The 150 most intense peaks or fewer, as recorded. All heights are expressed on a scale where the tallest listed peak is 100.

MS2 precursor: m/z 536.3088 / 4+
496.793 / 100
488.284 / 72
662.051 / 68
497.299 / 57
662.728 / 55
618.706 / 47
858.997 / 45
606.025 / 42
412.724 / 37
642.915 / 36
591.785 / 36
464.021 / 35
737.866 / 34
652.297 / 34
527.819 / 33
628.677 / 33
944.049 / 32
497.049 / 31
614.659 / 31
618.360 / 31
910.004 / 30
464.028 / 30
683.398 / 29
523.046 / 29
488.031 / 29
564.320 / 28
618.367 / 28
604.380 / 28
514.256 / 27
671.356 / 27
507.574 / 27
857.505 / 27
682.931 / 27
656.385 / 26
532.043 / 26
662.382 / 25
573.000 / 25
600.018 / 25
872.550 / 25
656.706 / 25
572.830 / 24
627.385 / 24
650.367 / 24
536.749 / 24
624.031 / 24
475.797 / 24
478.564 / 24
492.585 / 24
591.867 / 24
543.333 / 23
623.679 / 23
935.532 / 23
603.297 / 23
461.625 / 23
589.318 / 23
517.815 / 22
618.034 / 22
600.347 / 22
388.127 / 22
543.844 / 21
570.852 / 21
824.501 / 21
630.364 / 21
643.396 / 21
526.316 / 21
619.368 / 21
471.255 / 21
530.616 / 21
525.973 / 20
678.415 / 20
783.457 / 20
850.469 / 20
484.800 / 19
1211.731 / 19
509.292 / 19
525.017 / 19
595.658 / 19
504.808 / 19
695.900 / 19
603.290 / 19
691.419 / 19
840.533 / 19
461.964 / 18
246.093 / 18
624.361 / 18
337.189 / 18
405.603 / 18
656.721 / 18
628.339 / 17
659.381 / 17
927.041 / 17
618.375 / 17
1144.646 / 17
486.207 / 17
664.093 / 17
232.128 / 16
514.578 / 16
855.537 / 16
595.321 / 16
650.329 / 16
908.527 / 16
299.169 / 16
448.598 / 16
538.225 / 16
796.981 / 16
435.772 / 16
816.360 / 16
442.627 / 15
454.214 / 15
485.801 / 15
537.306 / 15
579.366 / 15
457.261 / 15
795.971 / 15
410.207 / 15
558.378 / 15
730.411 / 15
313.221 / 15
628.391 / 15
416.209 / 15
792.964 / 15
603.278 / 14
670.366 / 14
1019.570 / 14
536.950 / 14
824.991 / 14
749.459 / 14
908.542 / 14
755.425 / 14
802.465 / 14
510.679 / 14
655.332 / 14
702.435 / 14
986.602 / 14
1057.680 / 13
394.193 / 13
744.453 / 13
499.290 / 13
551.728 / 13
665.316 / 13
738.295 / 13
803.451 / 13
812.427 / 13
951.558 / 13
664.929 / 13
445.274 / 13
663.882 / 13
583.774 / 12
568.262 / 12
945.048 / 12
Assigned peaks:
603.290  y5
1144.646  y10
572.830  y10++
858.997  y15++
573.000  y15+++
908.527  y16++
606.025  y16+++
944.049  y17++
662.051  y18+++
496.793  y18++++
564.320  y10-NH3++
935.532  y17-NH3++
1019.570  y19-NH3++
662.382  y18+++ M+1
Best candidate: SAPAVQTKSKKTLAKPNMKN
Probability correct: 0.90
PTMs: none
Theoretical neutral mass: 2141.1991 Da
Precursor error: +3.3 ppm
Share of listed intensity explained: 14%
Protein match: Trifunctional enzyme subunit beta, mitochondrial (Hadhb, Q99JY0)
Protein positions: 35-54
Taxon: Mus musculus
Neutral mass: 2141.206 Da

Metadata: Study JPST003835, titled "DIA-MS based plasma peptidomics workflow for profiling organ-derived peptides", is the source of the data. The sample originates from Mus musculus. Experimental condition: material: liver; extract: endogenous peptide extract. Digestion protocol: none (no protease). Instrument: timsTOF HT.